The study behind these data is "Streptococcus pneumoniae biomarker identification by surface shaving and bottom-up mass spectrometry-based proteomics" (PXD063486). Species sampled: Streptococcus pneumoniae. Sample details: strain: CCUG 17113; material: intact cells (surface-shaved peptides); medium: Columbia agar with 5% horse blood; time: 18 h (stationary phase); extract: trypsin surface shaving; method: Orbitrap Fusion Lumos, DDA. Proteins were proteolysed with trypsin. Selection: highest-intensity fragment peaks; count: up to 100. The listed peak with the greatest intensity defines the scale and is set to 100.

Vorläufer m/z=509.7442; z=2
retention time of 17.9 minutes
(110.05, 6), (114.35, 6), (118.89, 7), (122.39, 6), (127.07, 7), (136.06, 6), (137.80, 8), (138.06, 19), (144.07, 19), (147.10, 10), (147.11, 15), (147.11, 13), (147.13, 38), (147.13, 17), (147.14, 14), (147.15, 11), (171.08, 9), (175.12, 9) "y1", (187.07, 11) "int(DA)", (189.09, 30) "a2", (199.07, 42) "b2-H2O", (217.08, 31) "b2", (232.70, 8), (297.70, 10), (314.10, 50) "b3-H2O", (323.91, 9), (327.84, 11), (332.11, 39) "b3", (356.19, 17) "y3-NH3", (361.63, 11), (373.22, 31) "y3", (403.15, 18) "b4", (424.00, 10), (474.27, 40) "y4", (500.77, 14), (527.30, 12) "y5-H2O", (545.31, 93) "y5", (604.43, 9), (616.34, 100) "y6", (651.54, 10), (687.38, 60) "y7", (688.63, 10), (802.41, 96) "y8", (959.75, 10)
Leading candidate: DTDAAATPTR (confidence 0.99)
Calculated monoisotopic mass: 1017.4727 Da
Mass error: +1.1 ppm
Share of listed intensity explained: 68%
Bonds covered: 7 of 9
Precursor neutral mass: 1017.474 Da